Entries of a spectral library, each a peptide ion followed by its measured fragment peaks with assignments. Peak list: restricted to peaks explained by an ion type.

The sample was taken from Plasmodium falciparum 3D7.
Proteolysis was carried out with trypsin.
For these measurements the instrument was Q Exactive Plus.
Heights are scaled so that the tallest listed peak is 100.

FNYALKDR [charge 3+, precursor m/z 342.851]
112.087	1	Imm-R-NH3
120.081	100	Imm-F
136.076	37	Imm-Y
158.093	1	y1-NH3
175.119	14	y1
207.113	5	internal-YA-CO
235.108	3	internal-YA
242.186	1	internal-LK
245.093	2	b2-NH3
250.119	17	internal-NY-CO
262.119	3	b2
266.166	5	y4^2+
278.114	5	internal-NY
290.146	7	y2
301.685	6	y5^2+
349.151	3	internal-NYA
383.217	9	y6^2+
401.215	2	y3-NH3
418.242	13	y3
431.725	7	y7-NH3^2+
440.239	5	y7^2+
531.326	18	y4
585.339	1	y5-NH3
602.363	24	y5
765.429	2	y6
Estimated confidence: 99%

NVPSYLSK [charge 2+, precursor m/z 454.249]
129.103	14	y1-H2O
130.087	6	y1-NH3
136.076	20	Imm-Y
147.113	10	y1
157.098	3	internal-PS-CO
167.082	3	internal-PS-H2O
169.134	2	internal-VP-CO
173.129	2	internal-LS-CO
185.093	7	internal-PS
186.124	100	a2
197.129	7	internal-VP
201.124	2	internal-LS
214.119	14	b2
216.134	2	y2-H2O
223.108	2	internal-SY-CO
234.145	9	y2
249.160	3	internal-YL-CO
251.104	2	internal-SY
277.155	2	internal-YL
330.145	10	internal-PSY-H2O
347.229	9	y3
347.693	17	y6^2+
348.157	19	internal-PSY
364.187	2	internal-SYL
461.241	7	internal-PSYL
510.293	7	y4
548.273	5	internal-PSYLS
597.326	11	y5
676.367	5	y6-H2O
694.378	67	y6
Estimated confidence: 99%

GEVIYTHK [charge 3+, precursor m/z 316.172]
102.056	47	Imm-E
110.072	56	Imm-H
129.103	73	y1-H2O
130.087	24	y1-NH3
136.076	61	Imm-Y
147.113	36	y1
159.077	89	a2
187.072	46	b2
258.145	6	a3
266.161	33	y2-H2O
274.646	12	y4^2+
284.172	54	y2
286.142	6	b3
322.184	6	y5-H2O^2+
331.187	9	y5^2+
367.209	9	y3-H2O
384.167	10	internal-YTH-H2O
385.221	38	y3
402.178	19	internal-YTH
530.275	18	y4-H2O
548.284	100	y4
661.368	30	y5
Estimated confidence: 99%

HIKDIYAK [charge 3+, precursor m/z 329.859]
110.072	63	Imm-H
129.103	100	y1-H2O
130.087	36	y1-NH3
136.076	52	Imm-Y
147.113	47	y1
200.140	6	y2-H2O
201.124	12	y2-NH3
207.114	9	internal-YA-CO
218.150	31	y2
223.156	32	a2
235.108	4	internal-YA
238.635	12	b4-H2O^2+
242.187	5	internal-IK
244.128	4	internal-KD
247.640	26	b4^2+
251.151	24	b2
304.185	4	b5^2+
357.214	5	internal-IKD
363.206	4	y3-H2O
381.214	31	y3
476.264	8	b4-H2O
494.276	12	b4
607.357	4	b5
609.324	6	y5
Estimated confidence: 99%

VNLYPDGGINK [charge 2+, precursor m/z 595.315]
129.103	11	y1-H2O
136.076	19	Imm-Y
147.113	4	y1
186.124	7	a2
197.092	12	b2-NH3
200.140	7	internal-NL-CO
213.087	4	internal-PD
214.119	96	b2
228.135	6	internal-NL
261.156	9	y2
299.209	3	a3
327.131	9	internal-PDGG
327.203	32	b3
350.687	8	y7^2+
391.199	4	internal-NLY
440.216	6	internal-PDGGI
488.284	23	y5
682.355	6	y7-H2O
683.343	5	y7-NH3
700.363	100	y7
863.430	29	y8
976.513	13	y9
Estimated confidence: 99%